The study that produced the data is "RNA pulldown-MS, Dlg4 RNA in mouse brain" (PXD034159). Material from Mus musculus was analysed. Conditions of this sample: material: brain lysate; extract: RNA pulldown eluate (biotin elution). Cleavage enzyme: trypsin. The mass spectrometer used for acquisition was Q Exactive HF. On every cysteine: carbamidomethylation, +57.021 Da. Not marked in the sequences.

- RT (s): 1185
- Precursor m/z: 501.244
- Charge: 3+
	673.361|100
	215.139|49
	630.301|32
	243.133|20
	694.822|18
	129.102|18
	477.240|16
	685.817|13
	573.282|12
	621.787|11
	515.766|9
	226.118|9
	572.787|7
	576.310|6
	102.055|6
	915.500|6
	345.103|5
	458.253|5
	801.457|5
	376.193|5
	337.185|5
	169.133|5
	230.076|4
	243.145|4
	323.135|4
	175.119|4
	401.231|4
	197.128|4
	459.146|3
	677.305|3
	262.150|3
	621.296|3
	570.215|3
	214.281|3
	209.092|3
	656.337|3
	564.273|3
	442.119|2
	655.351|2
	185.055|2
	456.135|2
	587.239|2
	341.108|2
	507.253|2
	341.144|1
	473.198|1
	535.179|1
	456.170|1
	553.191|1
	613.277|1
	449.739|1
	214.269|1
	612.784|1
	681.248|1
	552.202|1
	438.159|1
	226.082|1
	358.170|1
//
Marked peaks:
ion	m/z
y1 +R	175.119
y2 +S	262.150
y3 +N	376.193
y4 +T	477.240
y5 +V	576.310
y6 +P	673.361
y6(2+)	337.185
y7 +K	801.457
y7(2+)	401.231
y8 +N	915.500
y8(2+)	458.253
y9(2+) +D	515.766
y10(2+) +N	572.787
y11(2+) +N(+0.98)	630.301
y12(2+) +E	694.822
b2 +LE	243.133
y6-18	655.351
y6-17	656.337
y8-17(2+)	449.739
y9-17(2+)	507.253
y10-17(2+)	564.273
y11-18(2+)	621.296
y11-17(2+)	621.787
y12-18(2+)	685.817
a2	215.139
internal-PV-28	169.133
internal-PV	197.128
internal-N(+0.98)N	230.076
internal-NK	243.145
internal-N(+0.98)ND	345.103
internal-DNK	358.170
internal-N(+0.98)NDN	459.146
imm(E)	102.055
Match: LEN(+0.98)NDNKPVTNSR
ID confidence: possible
Also possible: LENN(+0.98)DNKPVTNSR, unlikely
Neutral mass: 1500.710 Da